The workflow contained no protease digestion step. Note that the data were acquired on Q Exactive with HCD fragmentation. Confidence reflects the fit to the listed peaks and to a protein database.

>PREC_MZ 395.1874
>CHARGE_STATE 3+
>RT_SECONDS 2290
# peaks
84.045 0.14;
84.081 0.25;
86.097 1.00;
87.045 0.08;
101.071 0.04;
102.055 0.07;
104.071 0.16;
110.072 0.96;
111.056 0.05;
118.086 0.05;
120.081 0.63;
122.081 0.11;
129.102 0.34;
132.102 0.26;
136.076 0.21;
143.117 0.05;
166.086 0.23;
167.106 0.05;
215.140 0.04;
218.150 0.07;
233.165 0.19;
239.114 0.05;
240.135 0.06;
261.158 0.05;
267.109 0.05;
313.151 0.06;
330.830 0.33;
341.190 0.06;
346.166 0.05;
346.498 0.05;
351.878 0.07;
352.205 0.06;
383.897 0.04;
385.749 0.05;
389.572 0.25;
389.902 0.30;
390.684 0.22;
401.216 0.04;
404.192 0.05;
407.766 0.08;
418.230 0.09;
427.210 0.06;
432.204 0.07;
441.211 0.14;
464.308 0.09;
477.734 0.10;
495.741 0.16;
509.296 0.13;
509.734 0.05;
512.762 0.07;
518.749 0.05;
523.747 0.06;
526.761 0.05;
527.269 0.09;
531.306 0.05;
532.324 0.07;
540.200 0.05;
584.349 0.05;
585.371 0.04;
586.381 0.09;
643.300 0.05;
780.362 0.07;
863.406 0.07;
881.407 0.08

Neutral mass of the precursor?
1182.540 Da [(m/z − 1.00728) × 3].

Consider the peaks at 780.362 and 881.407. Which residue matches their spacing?
Spacing 101.045 -> threonine (T), residue mass 101.048.

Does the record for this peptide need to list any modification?
No, nothing to report.

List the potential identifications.
HERLEDTHF, probability 0.99

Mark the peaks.
84.045  immonium E-H2O
86.097  immonium L/I
102.055  immonium E
110.072  immonium H
120.081  immonium F
166.086  y1
239.114  a2
267.109  b2
390.684  b6²⁺
404.192  y3
432.204  b7-H2O²⁺
441.211  b7²⁺
509.734  b8²⁺
523.747  y8²⁺
780.362  b6
863.406  b7-H2O
881.407  b7

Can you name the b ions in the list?
b2, b6, b7 and b8.

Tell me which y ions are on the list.
y1, y3 and y8.

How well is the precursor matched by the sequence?
The error is -1.2 ppm, given a calculated m/z of 395.1879.

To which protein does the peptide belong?
Interferon regulatory factor 2-binding protein 2 (IRF2BP2, Q7Z5L9), residues 510 to 518; it is shared, with other genes numbering 1.